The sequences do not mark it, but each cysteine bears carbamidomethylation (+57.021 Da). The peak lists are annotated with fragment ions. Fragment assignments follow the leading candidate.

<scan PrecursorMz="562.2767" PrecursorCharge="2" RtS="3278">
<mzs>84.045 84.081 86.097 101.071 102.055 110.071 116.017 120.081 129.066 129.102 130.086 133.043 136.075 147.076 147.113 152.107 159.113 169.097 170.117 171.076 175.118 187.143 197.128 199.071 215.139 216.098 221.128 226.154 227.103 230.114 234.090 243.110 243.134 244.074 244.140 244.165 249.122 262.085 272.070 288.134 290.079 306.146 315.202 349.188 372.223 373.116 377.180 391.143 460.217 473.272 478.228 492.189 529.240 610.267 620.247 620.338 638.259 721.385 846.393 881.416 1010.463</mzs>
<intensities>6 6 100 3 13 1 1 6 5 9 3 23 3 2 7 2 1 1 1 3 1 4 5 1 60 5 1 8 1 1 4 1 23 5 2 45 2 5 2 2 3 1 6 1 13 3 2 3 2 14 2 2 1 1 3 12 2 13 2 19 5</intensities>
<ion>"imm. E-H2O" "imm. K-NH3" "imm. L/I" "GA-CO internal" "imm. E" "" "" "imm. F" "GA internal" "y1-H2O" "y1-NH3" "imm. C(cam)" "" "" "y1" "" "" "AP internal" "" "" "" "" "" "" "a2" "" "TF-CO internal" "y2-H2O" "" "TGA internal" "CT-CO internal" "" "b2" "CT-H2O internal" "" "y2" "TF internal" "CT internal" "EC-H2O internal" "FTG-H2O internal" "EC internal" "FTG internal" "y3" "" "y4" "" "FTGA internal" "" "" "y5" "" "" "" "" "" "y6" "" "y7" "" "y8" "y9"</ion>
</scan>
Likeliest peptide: LECTFTGAPK (99%)
Mods: only the fixed ones | Chemical formula: C49H78N12O16S | Monoisotopic mass: 1122.5379 Da | Explained intensity: 88% | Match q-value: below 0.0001 | From protein: Titin isoform X4 (ttn.1, A0AC58GHI6) | Organism: Danio rerio | Order not shown by the fragments: none

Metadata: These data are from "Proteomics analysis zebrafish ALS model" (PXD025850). Sample origin: Danio rerio. Sample details: material: whole larvae; time: 6 days post fertilization. Protease used: trypsin. The mass spectrometer was Q Exactive.